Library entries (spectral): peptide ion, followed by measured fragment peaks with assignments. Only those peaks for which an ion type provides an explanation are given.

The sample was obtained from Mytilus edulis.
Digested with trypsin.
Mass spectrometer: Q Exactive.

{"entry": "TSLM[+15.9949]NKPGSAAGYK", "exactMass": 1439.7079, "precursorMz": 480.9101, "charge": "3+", "peakList": [[992.518, 8, "y10"], [878.470, 7, "y9"], [750.376, 100, "y8"], [732.365, 6, "y8-H2O"], [653.323, 15, "y7"], [626.818, 4, "y12(2+)"], [596.304, 7, "y6"], [594.821, 4, "y12-CH4SO(2+)"], [570.280, 14, "y11(2+)"], [538.280, 7, "y11-CH4SO(2+)"], [509.273, 6, "y5"], [438.234, 11, "y4"], [384.185, 5, "int PGSAA"], [375.692, 7, "y8(2+)"], [367.197, 14, "y3"], [313.151, 4, "int PGSA"], [310.177, 9, "y2"], [284.160, 8, "b3-H2O"], [262.085, 8, "int M[+15.9949]N"], [261.126, 6, "int LM[+15.9949]"], [243.145, 11, "int NK"], [242.113, 4, "int PGS"], [201.123, 5, "int SL"], [189.087, 16, "b2"], [173.128, 23, "int SL-CO"], [171.076, 6, "b2-H2O"], [161.092, 31, "a2"], [147.113, 31, "y1"], [147.076, 4, "y2-NH3(2+)"], [143.081, 11, "int AA"], [136.075, 27, "Y immonium"], [130.086, 25, "y1-NH3"], [129.102, 63, "y1-H2O"], [129.066, 5, "int AG"], [101.071, 6, "int AG-CO"]]}
Confidence in the match: 99%

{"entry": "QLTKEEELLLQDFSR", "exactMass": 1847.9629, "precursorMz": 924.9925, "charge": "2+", "peakList": [[1607.835, 27, "y13"], [1507.774, 41, "y12 isotope"], [1506.774, 26, "y12"], [1379.686, 86, "y11 isotope"], [1378.686, 69, "y11"], [1361.663, 27, "y11-NH3"], [1360.667, 9, "y11-H2O"], [1250.639, 74, "y10 isotope"], [1249.640, 57, "y10"], [1120.608, 45, "y9"], [1102.599, 7, "y9-H2O"], [1066.577, 7, "b9-H2O"], [991.558, 48, "y8"], [916.484, 100, "precursor-NH3(2+)"], [915.978, 36, "precursor-H2O(2+)"], [878.473, 53, "y7"], [765.389, 60, "y6"], [712.347, 9, "b6-NH3"], [652.300, 31, "y5"], [583.306, 25, "b5-NH3"], [524.246, 23, "y4"], [409.219, 39, "y3"], [343.198, 8, "b3"], [326.169, 7, "b3-NH3"], [325.186, 18, "b3-H2O"], [242.149, 18, "b2"], [230.149, 30, "int TK"], [225.122, 8, "b2-NH3"], [224.139, 18, "b2-H2O"], [215.137, 6, "int LT"], [214.154, 32, "a2"], [197.128, 24, "int LT-H2O"], [175.118, 36, "y1"]]}
Confidence in the match: 99%